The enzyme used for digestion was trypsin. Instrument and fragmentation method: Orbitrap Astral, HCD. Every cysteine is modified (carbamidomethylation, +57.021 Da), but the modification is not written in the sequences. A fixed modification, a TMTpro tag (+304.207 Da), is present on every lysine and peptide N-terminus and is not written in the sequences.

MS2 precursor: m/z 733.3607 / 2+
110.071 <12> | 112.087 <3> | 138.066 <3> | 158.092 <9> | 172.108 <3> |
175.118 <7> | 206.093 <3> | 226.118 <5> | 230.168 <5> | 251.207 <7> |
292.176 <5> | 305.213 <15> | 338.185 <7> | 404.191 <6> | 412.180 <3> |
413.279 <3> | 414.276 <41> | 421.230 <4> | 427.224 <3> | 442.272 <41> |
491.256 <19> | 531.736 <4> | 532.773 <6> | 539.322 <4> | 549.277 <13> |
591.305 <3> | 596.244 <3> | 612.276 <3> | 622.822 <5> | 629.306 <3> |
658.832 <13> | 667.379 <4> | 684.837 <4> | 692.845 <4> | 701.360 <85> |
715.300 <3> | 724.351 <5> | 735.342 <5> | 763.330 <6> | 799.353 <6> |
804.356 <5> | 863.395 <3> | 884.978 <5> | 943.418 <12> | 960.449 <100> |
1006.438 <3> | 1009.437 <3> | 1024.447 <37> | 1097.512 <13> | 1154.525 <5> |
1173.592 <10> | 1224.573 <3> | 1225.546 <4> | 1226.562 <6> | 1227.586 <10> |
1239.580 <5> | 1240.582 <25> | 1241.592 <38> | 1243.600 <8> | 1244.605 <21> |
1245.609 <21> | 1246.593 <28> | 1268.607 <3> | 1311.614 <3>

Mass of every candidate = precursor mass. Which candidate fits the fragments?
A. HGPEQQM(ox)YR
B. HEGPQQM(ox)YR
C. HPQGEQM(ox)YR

Chosen: C (HPQGEQM(ox)YR). Ion types: b and y; matched: 6 for A, 6 for B and 9 for C.

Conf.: 0.99
What each peak is: [(110.071, "imm(H)"), (112.087, "imm(R-NH3)"), (158.092, "y1-NH3"), (175.118, "y1"), (305.213, "whole tag"), (338.185, "y2"), (412.180, "int. PQGE"), (414.276, "a1"), (427.224, "b5 2+"), (442.272, "b1"), (491.256, "b6 2+"), (539.322, "b2"), (549.277, "y4-CH4SO"), (596.244, "y4-NH3"), (667.379, "b3"), (701.360, "precursor-CH4SO 2+"), (724.351, "precursor-H2O 2+"), (735.342, "y6-CH4SO"), (799.353, "y6"), (863.395, "y7-CH4SO"), (960.449, "y8-CH4SO"), (1006.438, "y8-H2O"), (1024.447, "y8")]